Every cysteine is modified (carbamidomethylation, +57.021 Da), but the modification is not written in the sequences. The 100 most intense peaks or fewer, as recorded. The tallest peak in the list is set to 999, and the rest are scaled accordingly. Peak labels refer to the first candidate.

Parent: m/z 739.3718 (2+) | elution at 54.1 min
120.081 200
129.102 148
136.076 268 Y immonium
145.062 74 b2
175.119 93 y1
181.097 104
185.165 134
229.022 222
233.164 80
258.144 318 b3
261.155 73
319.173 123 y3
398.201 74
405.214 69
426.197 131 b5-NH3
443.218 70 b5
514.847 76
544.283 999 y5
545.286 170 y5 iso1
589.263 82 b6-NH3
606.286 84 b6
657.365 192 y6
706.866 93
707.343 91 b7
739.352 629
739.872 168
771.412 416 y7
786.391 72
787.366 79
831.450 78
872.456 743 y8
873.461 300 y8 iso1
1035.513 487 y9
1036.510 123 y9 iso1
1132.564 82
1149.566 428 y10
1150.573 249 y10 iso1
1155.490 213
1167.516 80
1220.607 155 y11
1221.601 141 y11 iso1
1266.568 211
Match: SGLANYTNLPQGSR (near certain)
Precursor error: -2.1 ppm | Bond coverage: 10 of 13 | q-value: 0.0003 | Protein: Solute carrier family 12 member 5 (SLC12A5, Q9H2X9) | Measured neutral mass: 1476.729 Da | Cleavage: one end was not made by the enzyme | Order not shown by the fragments: S1-G2, P10-Q11, G12-S13

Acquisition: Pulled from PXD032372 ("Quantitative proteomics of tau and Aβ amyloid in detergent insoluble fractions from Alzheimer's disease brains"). Organism(s): Homo sapiens. Conditions of this sample: material: frontal cortex; clinical group: Alzheimer's disease. The digestion used trypsin. Peptides were fragmented with HCD and the spectra were recorded on Orbitrap Eclipse.